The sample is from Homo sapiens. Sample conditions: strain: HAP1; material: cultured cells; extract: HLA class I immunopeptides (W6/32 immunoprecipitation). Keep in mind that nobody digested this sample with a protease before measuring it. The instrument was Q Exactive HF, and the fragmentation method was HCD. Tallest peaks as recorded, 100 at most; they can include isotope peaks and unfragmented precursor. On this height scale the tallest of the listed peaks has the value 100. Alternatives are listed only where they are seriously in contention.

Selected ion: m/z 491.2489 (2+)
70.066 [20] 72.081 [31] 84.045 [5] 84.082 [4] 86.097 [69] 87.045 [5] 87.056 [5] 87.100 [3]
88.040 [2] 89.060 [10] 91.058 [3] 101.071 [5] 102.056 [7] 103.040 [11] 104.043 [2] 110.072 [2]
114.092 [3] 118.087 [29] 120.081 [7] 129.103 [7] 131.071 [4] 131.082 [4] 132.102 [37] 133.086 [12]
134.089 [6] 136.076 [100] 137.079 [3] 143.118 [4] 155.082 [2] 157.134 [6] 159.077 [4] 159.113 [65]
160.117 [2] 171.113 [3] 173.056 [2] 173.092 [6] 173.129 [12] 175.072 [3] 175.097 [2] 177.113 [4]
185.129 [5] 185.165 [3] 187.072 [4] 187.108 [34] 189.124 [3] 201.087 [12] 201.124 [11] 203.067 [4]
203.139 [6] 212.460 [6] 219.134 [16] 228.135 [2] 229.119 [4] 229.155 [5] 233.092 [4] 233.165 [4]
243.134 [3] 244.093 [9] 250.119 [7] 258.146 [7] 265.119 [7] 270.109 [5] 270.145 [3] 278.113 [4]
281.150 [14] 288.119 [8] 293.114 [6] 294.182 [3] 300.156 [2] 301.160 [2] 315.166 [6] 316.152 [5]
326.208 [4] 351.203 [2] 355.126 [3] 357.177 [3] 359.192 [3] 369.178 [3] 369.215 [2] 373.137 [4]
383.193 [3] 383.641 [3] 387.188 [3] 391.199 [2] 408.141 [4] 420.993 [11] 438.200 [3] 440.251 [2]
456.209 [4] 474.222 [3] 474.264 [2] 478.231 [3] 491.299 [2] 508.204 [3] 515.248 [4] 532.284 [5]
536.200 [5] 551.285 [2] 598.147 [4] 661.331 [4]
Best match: SVAESLNYV
Conf.: 75%
Also possible: SLDAQSVYV (prob. 20%)
Explained peaks for the first candidate: 118.09 y1, 281.15 y2, 187.11 b2, 258.15 b3, 387.19 b4, 474.22 b5, 369.18 b4-H2O, 456.21 b5-H2O, 159.11 a2, 359.19 a4, 143.12 internal-VA-CO, 171.11 internal-VA, 173.09 internal-AE-CO, 173.13 internal-SL-CO, 201.09 internal-AE, 201.12 internal-SL, 228.14 internal-LN, 250.12 internal-NY-CO, 270.11 internal-AES-H2O, 278.11 internal-NY, 288.12 internal-AES, 300.16 internal-VAE, 315.17 internal-SLN, 391.20 internal-LNY, 478.23 internal-SLNY, 72.08 imm(V), 84.05 imm(E-H2O), 86.10 imm(L/I), 87.06 imm(N), 102.06 imm(E), 136.08 imm(Y), 87.10 imm(L/I) iso1, 137.08 imm(Y) iso1, 160.12 a2 iso1